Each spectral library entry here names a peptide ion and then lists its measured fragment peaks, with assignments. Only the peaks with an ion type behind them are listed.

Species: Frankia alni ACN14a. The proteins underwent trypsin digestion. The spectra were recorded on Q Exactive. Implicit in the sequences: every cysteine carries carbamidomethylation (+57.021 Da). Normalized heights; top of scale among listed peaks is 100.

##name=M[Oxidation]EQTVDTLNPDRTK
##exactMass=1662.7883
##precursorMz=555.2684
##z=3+
# peak_mz;Height;Annotation
616.342;100;y5
730.387;51;y6
308.676;35;y5^2
129.102;29;y1-H2O
187.145;25;int TL-CO
713.358;23;y6-NH3
147.113;16;y1
530.275;16;y9^2
404.262;15;y3
249.090;15;a2
277.084;13;b2
1059.539;12;y9
685.361;12;y12-H2O^2
587.251;11;b5-H2O
405.143;11;b3
506.193;10;b4
488.180;10;b4-H2O
215.139;10;int TL
519.286;9;y4
130.086;6;y1-NH3
630.333;6;y11^2
341.146;6;b3-CH4SO
365.695;6;y6^2
720.283;5;b6
598.327;5;y5-H2O
228.134;5;int LN
821.341;5;b7
944.524;5;y8
843.464;5;y7
579.807;4;y10^2
804.323;4;b7-NH3
END
Conf.: 99%

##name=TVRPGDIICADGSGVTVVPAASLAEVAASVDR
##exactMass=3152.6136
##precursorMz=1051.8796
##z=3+
# peak_mz;Height;Annotation
1356.712;100;y14
1455.781;15;y15
917.468;14;y9
1797.925;13;b18
791.387;11;b16-H2O^2
1117.584;10;y11
852.494;8;b8
846.431;8;y8
678.859;7;y14^2
1198.589;7;b11
618.320;7;y6
691.329;6;b14-H2O^2
1188.623;6;y12
840.922;6;b17-H2O^2
800.393;6;b16^2
1655.895;5;y17
717.389;5;y7
357.223;5;b3
240.134;5;int PAA
1498.733;5;b15
1399.666;5;b14
700.336;5;b14^2
547.283;5;y5
739.405;5;b7
1030.552;5;y10
1769.927;4;a18
1259.659;4;y13
749.869;4;b15^2
1554.848;4;y16
1698.848;4;b17
626.325;4;b6
849.928;4;b17^2
1083.562;4;b10
476.246;4;y4
1012.528;3;b9
1342.643;3;b13
740.867;3;b15-H2O^2
327.166;3;int PAAS
1338.701;3;y14-H2O
1255.612;3;b12
899.463;2;b18^2
1581.781;2;b16-H2O
671.825;2;b13^2
728.388;2;y15^2
1381.662;2;b14-H2O
1582.765;2;b16-NH3
1599.784;2;b16
1470.739;2;a15
511.287;2;int PAASLA
662.820;2;b13-H2O^2
347.101;2;int CAD
END
Conf.: 99%